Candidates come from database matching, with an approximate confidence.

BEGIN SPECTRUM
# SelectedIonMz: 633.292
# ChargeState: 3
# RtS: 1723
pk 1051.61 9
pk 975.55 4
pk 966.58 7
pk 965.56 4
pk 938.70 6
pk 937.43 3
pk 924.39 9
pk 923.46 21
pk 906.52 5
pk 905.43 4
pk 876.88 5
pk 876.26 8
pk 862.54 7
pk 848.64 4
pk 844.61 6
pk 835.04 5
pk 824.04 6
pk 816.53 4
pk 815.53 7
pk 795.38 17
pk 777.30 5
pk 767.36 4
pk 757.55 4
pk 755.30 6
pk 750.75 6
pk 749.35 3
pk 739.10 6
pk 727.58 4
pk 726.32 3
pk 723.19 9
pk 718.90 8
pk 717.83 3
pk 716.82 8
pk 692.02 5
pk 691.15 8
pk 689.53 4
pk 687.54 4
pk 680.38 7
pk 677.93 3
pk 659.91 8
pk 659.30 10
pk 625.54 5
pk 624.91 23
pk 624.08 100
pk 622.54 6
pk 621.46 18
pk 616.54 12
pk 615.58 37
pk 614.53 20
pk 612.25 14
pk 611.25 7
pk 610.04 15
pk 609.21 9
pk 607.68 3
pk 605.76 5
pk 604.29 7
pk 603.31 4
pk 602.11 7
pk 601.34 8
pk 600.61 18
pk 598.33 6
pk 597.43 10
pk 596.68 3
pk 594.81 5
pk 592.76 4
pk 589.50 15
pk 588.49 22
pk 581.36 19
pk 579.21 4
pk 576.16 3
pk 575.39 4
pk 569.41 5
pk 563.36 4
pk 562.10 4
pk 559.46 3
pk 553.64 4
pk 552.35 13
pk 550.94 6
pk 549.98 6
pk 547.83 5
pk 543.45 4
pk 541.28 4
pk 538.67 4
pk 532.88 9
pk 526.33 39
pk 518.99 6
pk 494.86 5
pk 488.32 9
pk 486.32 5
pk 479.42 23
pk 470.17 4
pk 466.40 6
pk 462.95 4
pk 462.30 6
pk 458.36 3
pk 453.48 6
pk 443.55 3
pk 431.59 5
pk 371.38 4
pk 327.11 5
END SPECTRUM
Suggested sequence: M[Oxidation]VERGDASIQDVDTAM[Oxidation]K (almost certain, 99%)
Mods: oxidation on M1 and oxidation on M16
Molecular formula: C75H128N22O31S2
Backbone bonds with an ion: 6 of 16
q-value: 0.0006
Observed mass: 1896.854 Da
Ions assigned: 466.40 is y4, 479.42 is b9-18^2, 488.32 is b9^2, 552.35 is b10^2, 581.36 is y5, 610.04 is b11^2, 659.30 is b12^2, 680.38 is y6, 795.38 is y7, 862.54 is b8, 876.26 is y16^2 or b16^2, 923.46 is y8, 924.39 is y8 13C, 975.55 is b9

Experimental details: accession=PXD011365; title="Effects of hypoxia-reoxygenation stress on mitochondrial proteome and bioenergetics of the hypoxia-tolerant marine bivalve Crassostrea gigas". Taxon: Magallana gigas. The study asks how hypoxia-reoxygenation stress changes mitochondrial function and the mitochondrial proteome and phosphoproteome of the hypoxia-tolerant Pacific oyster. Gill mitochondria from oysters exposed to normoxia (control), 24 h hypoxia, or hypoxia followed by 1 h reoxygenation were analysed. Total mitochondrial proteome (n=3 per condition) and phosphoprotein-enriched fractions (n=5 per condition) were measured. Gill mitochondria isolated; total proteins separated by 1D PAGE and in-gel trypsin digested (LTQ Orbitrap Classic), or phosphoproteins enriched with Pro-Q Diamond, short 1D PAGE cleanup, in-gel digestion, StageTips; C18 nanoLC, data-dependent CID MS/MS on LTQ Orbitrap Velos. Experimental condition: material: gill mitochondria. Digested with trypsin. The peptide ions were fragmented by CID. Fragments were measured at unit resolution, so match them within 0.5 m/z.